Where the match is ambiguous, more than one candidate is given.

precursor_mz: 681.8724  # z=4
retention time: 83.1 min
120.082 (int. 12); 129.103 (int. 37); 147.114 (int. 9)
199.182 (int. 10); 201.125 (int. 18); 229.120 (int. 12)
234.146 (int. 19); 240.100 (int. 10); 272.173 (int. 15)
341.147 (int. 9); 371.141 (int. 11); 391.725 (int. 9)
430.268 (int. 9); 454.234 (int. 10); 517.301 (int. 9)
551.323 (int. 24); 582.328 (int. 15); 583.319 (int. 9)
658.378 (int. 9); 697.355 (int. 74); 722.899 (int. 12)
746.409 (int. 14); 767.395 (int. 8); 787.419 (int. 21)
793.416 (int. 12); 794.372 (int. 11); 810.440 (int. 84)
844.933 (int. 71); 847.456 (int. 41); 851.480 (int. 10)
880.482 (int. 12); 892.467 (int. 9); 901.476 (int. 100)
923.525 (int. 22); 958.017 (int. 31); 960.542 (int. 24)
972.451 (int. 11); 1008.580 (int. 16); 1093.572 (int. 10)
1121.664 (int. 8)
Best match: DLKPENILLDEEGHIKLTDFGLSK
Match probability: 65%
Lower-ranked matches: DLKPENILLDEEGHIKITDFGLSK (prob. 35%)
Precursor neutral mass: 2723.460 Da
Matched peaks for the leading candidate:
y16++ 901.476
b7 810.440
b6 697.355
y15++ 844.933
y1-H2O 129.103
y17++ 958.017
y5 551.323
b8 923.525
y14++ 787.419
y2 234.146
a2 201.125
y9 1008.580
y8 880.482
y13++ 722.899
b21+++ 793.416
b2 229.120
imm F 120.082
internal-PENI 454.234
y12++ 658.378
y1 147.114
internal-PEN 341.147
y16-H2O++ 892.467
y7 767.395
y10 1121.664

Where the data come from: The sample originates from Homo sapiens. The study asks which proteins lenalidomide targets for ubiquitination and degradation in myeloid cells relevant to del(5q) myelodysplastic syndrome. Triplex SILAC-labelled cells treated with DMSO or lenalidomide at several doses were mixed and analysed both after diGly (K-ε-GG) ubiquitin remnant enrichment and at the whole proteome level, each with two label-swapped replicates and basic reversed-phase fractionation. Sample details: extract: whole proteome; method: triplex SILAC (light/medium/heavy), basic reversed-phase fractionation, Q Exactive; silac mix: light DMSO, medium lenalidomide 1 uM, heavy lenalidomide 10 uM; fraction: 17. Digestion was done with trypsin. Method used for fragmentation: HCD.